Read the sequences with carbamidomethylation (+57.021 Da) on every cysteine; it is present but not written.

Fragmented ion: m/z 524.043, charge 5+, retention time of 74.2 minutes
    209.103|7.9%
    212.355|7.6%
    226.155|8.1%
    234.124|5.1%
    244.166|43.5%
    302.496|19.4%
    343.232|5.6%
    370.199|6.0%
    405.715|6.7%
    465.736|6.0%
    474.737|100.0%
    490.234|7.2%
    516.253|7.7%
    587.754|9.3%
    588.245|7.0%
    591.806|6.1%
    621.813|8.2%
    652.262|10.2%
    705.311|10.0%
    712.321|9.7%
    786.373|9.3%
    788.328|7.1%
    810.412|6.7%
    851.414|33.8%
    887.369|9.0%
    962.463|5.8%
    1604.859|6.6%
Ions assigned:
370.199 y6^2
810.412 y7 +A
405.715 y7^2
621.813 y11^2
786.373 y14^2 +EEA
209.103 b2 +HA
587.754 b10^2
652.262 b11^2 +E
588.245 b5-H2O
Interpretation: HAYSFHQSSEEAGDFLAHADLQR
Assignment confidence: probable
Mods: none; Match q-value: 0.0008; Order taken from the database: H1-A2, Y3-S9, G13-L16, H18-R23

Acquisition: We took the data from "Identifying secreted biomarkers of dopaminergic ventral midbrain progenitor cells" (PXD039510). Organism: Homo sapiens. Sample details: method: label-free LC-MS/MS, Q Exactive HF-X. For digestion, trypsin was used. Precursors were fragmented using HCD.